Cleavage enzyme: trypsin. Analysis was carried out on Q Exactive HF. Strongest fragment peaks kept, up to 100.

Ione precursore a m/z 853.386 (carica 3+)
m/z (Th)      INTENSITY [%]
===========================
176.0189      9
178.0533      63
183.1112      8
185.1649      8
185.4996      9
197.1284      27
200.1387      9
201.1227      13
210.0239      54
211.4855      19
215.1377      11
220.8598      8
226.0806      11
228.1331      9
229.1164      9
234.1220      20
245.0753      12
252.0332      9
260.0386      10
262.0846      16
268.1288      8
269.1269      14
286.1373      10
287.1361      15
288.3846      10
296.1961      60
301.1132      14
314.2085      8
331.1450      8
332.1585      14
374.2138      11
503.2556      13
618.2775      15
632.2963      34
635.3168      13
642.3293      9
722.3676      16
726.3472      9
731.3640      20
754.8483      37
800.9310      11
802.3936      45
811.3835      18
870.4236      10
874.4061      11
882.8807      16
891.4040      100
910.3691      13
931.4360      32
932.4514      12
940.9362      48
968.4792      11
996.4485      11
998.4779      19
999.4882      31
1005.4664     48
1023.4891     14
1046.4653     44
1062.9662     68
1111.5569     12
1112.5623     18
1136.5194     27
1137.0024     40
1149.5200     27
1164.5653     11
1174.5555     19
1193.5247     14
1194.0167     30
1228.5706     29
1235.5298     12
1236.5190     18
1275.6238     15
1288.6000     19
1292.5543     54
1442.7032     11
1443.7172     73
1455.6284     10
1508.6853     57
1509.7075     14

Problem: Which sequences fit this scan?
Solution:
1. ATNFDEVC[Carbamidomethyl]LGYNKDEAVEEAQR (very strong, 99%)

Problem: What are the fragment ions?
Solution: 891.40 -> y15^2+, 1062.97 -> y18^2+, 1508.69 -> y13, 1005.47 -> y17^2+, 940.94 -> y16^2+, 802.39 -> y7, 1046.47 -> y9, 754.85 -> y13^2+, 632.30 -> y5, 931.44 -> y8, 1194.02 -> y20^2+ iso1, 1136.52 -> y19^2+, 731.36 -> y6, 1174.56 -> y10, 1288.60 -> y11, 811.38 -> y14^2+, 882.88 -> y15-NH3^2+, 287.14 -> b3, 269.13 -> b3-H2O, 1193.52 -> y20^2+, 201.12 -> int EV-CO, 503.26 -> y4, 1235.53 -> y21-NH3^2+, 245.08 -> int DE, 996.45 -> y17-H2O^2+, 374.21 -> y3, 726.35 -> y12^2+, 229.12 -> int EV